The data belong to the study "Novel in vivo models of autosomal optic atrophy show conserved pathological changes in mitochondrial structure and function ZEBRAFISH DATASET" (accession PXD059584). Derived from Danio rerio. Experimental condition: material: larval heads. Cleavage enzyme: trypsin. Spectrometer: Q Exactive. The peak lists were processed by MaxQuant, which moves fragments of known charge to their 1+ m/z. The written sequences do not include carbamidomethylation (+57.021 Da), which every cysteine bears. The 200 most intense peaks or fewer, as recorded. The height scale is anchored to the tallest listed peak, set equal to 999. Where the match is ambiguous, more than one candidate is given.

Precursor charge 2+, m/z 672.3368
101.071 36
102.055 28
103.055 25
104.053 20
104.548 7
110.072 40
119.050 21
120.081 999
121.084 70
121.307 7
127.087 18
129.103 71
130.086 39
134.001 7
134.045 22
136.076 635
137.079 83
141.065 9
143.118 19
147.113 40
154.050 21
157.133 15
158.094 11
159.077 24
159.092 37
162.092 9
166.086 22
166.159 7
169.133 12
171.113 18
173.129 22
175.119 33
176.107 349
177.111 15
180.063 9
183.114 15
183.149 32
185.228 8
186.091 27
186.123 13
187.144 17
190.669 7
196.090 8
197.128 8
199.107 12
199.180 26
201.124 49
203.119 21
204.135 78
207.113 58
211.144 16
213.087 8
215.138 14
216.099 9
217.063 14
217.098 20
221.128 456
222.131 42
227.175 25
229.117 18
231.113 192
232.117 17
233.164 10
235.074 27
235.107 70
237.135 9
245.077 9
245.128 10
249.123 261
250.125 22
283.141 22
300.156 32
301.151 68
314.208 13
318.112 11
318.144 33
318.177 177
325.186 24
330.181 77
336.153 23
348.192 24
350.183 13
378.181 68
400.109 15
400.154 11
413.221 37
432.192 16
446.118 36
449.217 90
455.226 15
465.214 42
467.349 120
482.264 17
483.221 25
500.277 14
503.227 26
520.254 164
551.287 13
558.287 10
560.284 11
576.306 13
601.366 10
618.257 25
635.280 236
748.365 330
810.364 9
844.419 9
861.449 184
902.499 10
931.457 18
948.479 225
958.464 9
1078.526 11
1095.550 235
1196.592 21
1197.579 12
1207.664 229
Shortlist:
  FTFSLLDAMNGK [firm]
PTMs: none; Molecular formula: C61H94N14O18S; Theoretical neutral mass: 1342.6591 Da; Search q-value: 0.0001; Observed mass: 1342.659 Da; Stretches of unproven order: none
Assigned peaks: immonium M (104.05), immonium F (120.08), immonium F M+1 (121.08), y1-H2O (129.10), y1-NH3 (130.09), y1 (147.11), internal SL-CO (173.13), internal SL-H2O (183.11), y2-H2O (186.12), internal LL-CO (199.18), internal SL (201.12), y2 (204.14), internal FS-CO (207.11), internal FS-H2O (217.10), a2 (221.13), a2 M+1 (222.13), internal LL (227.18), internal LD (229.12), b2-H2O (231.11), b2-H2O M+1 (232.12), internal FS (235.11), b2 (249.12), b2 M+1 (250.13), internal LDA (300.16), y3-NH3 (301.15), internal SLL (314.21), internal DAM (318.11), y6^2+ (318.14), y3 (318.18), internal FSL-H2O (330.18), internal TFS (336.15), internal FSL (348.19), b3-H2O (378.18), y4-NH3 (432.19), y4 (449.22), a4 (455.23), b4-H2O (465.21), b4 (483.22), y5-NH3 (503.23), y5 (520.25), y6-NH3 (618.26), y6 (635.28), y7 (748.37), y8-NH3 (844.42), y8 (861.45), y9-NH3 (931.46), y9 (948.48), y10-NH3 (1078.53), y10 (1095.55), y11 (1196.59)